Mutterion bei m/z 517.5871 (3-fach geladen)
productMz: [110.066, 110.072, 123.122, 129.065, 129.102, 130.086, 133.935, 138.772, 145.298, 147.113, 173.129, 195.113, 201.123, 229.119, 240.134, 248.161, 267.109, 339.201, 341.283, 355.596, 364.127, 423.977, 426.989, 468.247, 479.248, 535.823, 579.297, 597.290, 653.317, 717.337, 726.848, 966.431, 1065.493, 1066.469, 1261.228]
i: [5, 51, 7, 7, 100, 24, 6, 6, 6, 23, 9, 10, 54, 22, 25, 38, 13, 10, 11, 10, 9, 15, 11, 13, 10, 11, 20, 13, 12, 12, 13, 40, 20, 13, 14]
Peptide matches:
1) VEEKVEEETTETK (secure, 99%)
Modifications: none; Elemental formula: C64H107N15O29; Monoisotopic mass: 1549.7359 Da; Precursor error: +2.3 ppm; Share of listed intensity explained: 59%; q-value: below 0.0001; Protein: LOW QUALITY PROTEIN: twitchin-like (LOC103512392, A0A3Q0IZK0); Position in protein: 423-435; Species: Diaphorina citri
Peak labels:
* 147.113 = y1
* 248.161 = y2
* 579.297 = y5
* 966.431 = y8
* 1065.493 = y9
* 597.290 = y10(2+)
* 229.119 = b2
* 129.102 = y1-H2O
* 130.086 = y1-NH3
* 653.317 = y11-NH3(2+)
* 717.337 = y12-H2O(2+)
* 468.247 = b4-H2O
* 201.123 = a2

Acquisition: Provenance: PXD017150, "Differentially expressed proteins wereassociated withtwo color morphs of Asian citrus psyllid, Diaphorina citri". This one is from Diaphorina citri. Digestion: trypsin. The instrument was Q Exactive.